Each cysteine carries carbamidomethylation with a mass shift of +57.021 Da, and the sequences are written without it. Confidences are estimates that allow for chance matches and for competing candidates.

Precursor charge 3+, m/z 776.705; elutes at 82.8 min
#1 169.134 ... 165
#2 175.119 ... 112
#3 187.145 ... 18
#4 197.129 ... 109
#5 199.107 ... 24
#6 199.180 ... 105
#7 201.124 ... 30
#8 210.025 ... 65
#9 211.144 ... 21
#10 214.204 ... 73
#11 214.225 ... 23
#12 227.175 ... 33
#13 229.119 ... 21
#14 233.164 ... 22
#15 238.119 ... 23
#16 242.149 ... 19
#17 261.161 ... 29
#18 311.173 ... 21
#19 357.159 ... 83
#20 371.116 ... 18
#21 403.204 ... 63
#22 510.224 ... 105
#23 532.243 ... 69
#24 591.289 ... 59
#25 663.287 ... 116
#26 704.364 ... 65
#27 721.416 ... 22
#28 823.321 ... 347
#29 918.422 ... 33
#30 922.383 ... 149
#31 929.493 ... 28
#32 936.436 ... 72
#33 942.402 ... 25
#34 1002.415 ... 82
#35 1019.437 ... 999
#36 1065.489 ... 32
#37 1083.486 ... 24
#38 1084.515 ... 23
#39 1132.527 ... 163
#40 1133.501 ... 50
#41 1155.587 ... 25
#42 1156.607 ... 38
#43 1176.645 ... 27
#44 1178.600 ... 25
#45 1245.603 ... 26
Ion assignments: {"175.12": "y1", "403.20": "y3", "532.24": "y4", "663.29": "y5", "823.32": "y6", "922.38": "y7", "1019.44": "y8", "510.22": "y8^2+", "1132.53": "y9", "1245.60": "y10", "227.18": "b2", "936.44": "b9", "1083.49": "b10", "1002.42": "y8-17", "918.42": "b9-18", "1065.49": "b10-18", "199.18": "a2", "169.13": "int. PV-28", "197.13": "int. PV", "201.12": "int. LD-28", "211.14": "int. LP", "229.12": "int. LD", "233.16": "int. FI-28", "261.16": "int. FI", "357.16": "int. PVC"}
Match: ILDDGTYSAFILPVCMENNR [99%]
Monoisotopic mass: 2327.0926 Da
Bond coverage: 11 of 19
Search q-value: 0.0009
From protein: VWFA domain-containing protein (DPMN_143807, A0A9D4JKC9)
Organism: Dreissena polymorpha
Measured neutral mass: 2327.093 Da
Order not shown by the fragments: D3-A9

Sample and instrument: Sample from Dreissena polymorpha. Peptides were generated by digestion with trypsin. Mass spectrometer used: Q Exactive HF.